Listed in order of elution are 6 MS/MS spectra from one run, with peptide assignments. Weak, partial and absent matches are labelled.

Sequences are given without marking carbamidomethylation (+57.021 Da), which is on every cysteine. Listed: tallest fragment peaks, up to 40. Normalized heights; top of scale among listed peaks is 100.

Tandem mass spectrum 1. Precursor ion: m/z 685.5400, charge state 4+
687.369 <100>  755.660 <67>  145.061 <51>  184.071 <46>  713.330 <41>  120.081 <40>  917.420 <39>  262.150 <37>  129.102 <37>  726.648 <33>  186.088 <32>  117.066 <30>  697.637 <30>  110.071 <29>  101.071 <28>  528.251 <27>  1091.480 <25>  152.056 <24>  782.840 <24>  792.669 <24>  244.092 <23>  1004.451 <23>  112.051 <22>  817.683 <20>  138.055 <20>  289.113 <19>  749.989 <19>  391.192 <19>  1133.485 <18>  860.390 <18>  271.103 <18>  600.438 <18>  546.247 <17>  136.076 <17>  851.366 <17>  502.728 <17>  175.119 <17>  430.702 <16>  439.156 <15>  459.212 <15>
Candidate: GSGSGQSSGFGQ(deam)HGSGSGQSSGFGQHESR 0.60 / GSGSGQ(deam)SSGFGQHGSGSGQSSGFGQHESR 0.25 / GSGSGQSSGFGQHGSGSGQSSGFGQHESR picked at isotope +1 0.15
Measured neutral mass: 2738.131 Da
Peak assignments, taking the likeliest candidate: 101.07 [immonium Q] | 110.07 [immonium H] | 117.07 [a2+] | 120.08 [immonium F] | 145.06 [b2+] | 175.12 [y1+] | 184.07 [b3-H2O+] | 186.09 [internal GQ] | 262.15 [y2+] | 271.10 [b4-H2O+] | 289.11 [b4+] | 391.19 [y3+] | 430.70 [y7++] | 459.21 [y8++] | 502.73 [y9++] | 528.25 [y4+] | 546.25 [y10++] | 713.33 [y6+] | 782.84 [y16++] | 817.68 [y25+++] | 851.37 [y17++] | 860.39 [y7+] | 917.42 [y8+] | 1004.45 [y9+] | 1091.48 [y10+] | 1133.49 [y23++]

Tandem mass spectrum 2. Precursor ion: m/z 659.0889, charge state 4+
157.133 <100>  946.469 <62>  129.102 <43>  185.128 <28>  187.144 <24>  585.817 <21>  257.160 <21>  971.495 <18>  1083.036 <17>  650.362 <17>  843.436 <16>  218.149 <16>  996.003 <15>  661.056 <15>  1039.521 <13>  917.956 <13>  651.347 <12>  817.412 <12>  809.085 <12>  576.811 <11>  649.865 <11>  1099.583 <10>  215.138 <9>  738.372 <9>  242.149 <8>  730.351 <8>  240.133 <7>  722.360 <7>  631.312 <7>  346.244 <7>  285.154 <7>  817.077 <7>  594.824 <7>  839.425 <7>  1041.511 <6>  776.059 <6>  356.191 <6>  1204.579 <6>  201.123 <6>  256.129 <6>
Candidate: AIGGGLSSVGGGSSTIKYTTTSSSSRKS 0.99
Mods: none
Mass error: -1.5 ppm
Matched intensity: 63%
Measured neutral mass: 2632.326 Da
Peak assignments: 157.13 [a2+] | 185.13 [b2+] | 187.14 [internal TI-CO] | 201.12 [internal LS] | 215.14 [internal TI] | 242.15 [b3+] | 285.15 [internal IGGG] | 356.19 [b5+] | 631.31 [y19+++] | 651.35 [y6+] | 722.36 [y22+++] | 738.37 [y7+] | 817.08 [y26+++] | 817.41 [y15++] | 839.43 [y8+] | 843.44 [b27+++] | 917.96 [y18++] | 946.47 [y19++] | 996.00 [y20++] | 1039.52 [y21++] | 1041.51 [y10+] | 1083.04 [y22++] | 1204.58 [y11+]

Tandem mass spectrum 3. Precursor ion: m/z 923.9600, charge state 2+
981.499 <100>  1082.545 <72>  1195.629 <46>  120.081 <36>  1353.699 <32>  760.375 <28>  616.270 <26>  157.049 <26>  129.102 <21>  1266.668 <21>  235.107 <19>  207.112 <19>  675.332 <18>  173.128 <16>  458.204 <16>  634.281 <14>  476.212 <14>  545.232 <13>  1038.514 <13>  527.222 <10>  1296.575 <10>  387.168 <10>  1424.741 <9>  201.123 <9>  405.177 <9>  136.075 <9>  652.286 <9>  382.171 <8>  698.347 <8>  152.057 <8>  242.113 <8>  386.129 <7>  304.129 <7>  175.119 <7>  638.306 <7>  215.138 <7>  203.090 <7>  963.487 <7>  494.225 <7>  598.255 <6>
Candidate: SFSTASAITPSVSRTSFT 0.99
Mods: none
Mass error: -2.9 ppm
Matched intensity: 58%
Measured neutral mass: 1845.905 Da
Peak assignments: 120.08 [immonium F] | 207.11 [a2+] | 215.14 [internal IT] | 235.11 [b2+] | 304.13 [b3-H2O+] | 405.18 [b4-H2O+] | 476.21 [b5-H2O+] | 494.23 [b5+] | 634.28 [b7-H2O+] | 698.35 [y6+] | 981.50 [y9+] | 1082.55 [y10+] | 1195.63 [y11+] | 1266.67 [y12+] | 1353.70 [y13+] | 1424.74 [y14+]

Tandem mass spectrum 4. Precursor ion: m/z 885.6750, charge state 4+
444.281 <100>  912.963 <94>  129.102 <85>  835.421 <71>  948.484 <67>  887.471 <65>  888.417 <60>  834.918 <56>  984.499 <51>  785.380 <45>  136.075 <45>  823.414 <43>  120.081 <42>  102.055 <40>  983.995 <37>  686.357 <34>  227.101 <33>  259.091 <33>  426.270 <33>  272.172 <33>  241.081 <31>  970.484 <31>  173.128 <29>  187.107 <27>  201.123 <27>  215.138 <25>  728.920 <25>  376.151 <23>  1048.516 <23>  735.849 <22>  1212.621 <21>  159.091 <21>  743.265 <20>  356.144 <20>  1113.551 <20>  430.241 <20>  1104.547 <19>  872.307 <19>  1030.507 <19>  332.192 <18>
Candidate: KTTIPEEEEEEEEAAGVVVEEELFHQQGTPR 0.90
Mods: none
Mass error: +3.4 ppm
Matched intensity: 66%
Measured neutral mass: 3538.671 Da
Peak assignments: 102.06 [immonium E] | 120.08 [immonium F] | 215.14 [internal TI] | 227.10 [internal PE] | 241.08 [internal EE-H2O] | 259.09 [internal EE] | 272.17 [y2+] | 356.14 [internal PEE] | 426.27 [b4-H2O+] | 430.24 [y4+] | 444.28 [b4+] | 686.36 [y6+] | 735.85 [y12++] | 785.38 [y13++] | 823.41 [y7+] | 834.92 [y14++] | 835.42 [y14++ isotope] | 912.96 [y16++] | 948.48 [y17++] | 970.48 [y8+] | 984.00 [y18++] | 984.50 [y18++ isotope] | 1048.52 [y19++] | 1212.62 [y10+]

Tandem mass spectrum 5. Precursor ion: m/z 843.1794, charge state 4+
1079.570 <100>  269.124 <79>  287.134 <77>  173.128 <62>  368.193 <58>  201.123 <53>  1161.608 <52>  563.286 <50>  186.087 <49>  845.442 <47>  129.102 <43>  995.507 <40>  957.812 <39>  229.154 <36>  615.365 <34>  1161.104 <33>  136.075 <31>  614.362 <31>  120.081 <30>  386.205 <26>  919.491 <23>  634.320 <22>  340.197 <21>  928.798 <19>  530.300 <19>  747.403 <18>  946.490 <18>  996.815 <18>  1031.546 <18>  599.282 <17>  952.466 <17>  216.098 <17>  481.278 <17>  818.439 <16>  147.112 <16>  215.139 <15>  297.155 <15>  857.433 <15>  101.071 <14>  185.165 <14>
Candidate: ANTVLSGGTTM(ox)YPGIADRMQKEITALAPSTMK 0.90
Mods: oxidation on M11
Mass error: +3.2 ppm
Matched intensity: 74%
Measured neutral mass: 3368.688 Da
Peak assignments: 101.07 [immonium Q] | 129.10 [y1-H2O+] | 136.08 [immonium Y] | 147.11 [y1+] | 173.13 [internal TV-CO] | 186.09 [b2+] | 201.12 [internal TV] | 215.14 [internal IT] | 216.10 [internal NT] | 269.12 [b3-H2O+] | 287.13 [b3+] | 368.19 [b4-H2O+] | 386.21 [b4+] | 481.28 [b5-H2O+] | 563.29 [y5+] | 634.32 [y6+] | 747.40 [y7+] | 818.44 [y8+] | 919.49 [y9+] | 928.80 [y26+++] | 957.81 [y27+++] | 995.51 [y28+++] | 1079.57 [y20++] | 1161.10 [y21++] | 1161.61 [y11+]

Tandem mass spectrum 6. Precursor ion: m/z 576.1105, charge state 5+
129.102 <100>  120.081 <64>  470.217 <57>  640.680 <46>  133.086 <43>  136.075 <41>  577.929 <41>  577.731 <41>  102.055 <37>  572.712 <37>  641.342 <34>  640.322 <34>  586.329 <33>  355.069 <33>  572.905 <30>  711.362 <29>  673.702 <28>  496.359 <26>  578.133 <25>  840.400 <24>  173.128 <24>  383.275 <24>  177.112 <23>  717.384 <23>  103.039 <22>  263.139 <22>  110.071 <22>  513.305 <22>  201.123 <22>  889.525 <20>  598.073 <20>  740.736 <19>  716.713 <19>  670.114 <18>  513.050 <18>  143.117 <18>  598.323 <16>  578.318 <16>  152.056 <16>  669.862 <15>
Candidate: EAMRIGAEVYHNLKNVIKEKYGKDA 0.60
Measured neutral mass: 2875.516 Da
Peak assignments: 102.06 [a1+] | 110.07 [immonium H] | 136.08 [immonium Y] | 470.22 [b4-H2O+] | 572.71 [prec-NH3^5] | 586.33 [y15+++] | 640.32 [b6-H2O+] | 640.68 [y16+++] | 673.70 [y17+++] | 711.36 [b7-H2O+] | 716.71 [y18+++] | 840.40 [b8-H2O+]

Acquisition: In terms of species, the sample is from Homo sapiens. The study asks how cell context and receptor type shape phosphorylation dynamics of the MEK/ERK module after hepatocyte growth factor or interleukin-6 stimulation. Primary hepatocytes are compared with the HaCaT cell line, combining quantitative mass spectrometry of ERK phospho-forms with dynamic modelling. The approach is also applied to human hepatocellular carcinoma samples. Targeted quantitative mass spectrometry of ERK phospho-forms (unphosphorylated, mono- and doubly phosphorylated peptides) on a Q Exactive. Which fragmentation method? HCD.